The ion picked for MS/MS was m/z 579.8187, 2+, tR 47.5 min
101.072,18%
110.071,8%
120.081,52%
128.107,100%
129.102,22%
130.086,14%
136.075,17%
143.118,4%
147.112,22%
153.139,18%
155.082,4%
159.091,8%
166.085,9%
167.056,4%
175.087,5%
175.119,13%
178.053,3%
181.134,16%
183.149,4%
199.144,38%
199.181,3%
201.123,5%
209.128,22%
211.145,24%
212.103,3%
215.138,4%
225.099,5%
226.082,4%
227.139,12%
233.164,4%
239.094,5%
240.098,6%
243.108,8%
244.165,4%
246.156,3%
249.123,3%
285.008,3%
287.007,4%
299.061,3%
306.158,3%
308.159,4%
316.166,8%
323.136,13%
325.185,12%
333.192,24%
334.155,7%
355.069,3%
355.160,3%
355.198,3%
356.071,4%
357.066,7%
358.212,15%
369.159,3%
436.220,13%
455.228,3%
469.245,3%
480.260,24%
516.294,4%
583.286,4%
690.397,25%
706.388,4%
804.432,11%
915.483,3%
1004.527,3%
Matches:
- (+42.01)-LAQNPLFWK (0.99)
Modified residues: acetylation on the N-terminus
Elemental formula: C57H83N13O13
Theoretical neutral mass: 1157.6233 Da
Error: -0.4 ppm
Protein's organism: Homo sapiens
Neutral mass: 1157.623 Da
Order not fixed by the main ion series: L1-A2, P5-L6
Peak identities: {"101.072": "immonium Q", "120.081": "immonium F", "128.107": "a1", "129.102": "y1-H2O", "130.086": "y1-NH3", "147.112": "y1", "159.091": "immonium W", "183.149": "internal PL-CO", "199.144": "a2", "209.128": "b2-H2O", "211.145": "internal PL", "212.103": "internal NP", "227.139": "b2", "243.108": "internal QN", "306.158": "internal FW-CO", "316.166": "y2-NH3", "325.185": "internal NPL", "333.192": "y2", "334.155": "internal FW", "355.198": "b3", "358.212": "internal PLF", "469.245": "b4", "480.260": "y3", "690.397": "y5", "804.432": "y6"}

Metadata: The sample was prepared from Homo sapiens. Experimental condition: material: ejaculated spermatozoa. Digest: trypsin. For these spectra the fragmentation method was HCD.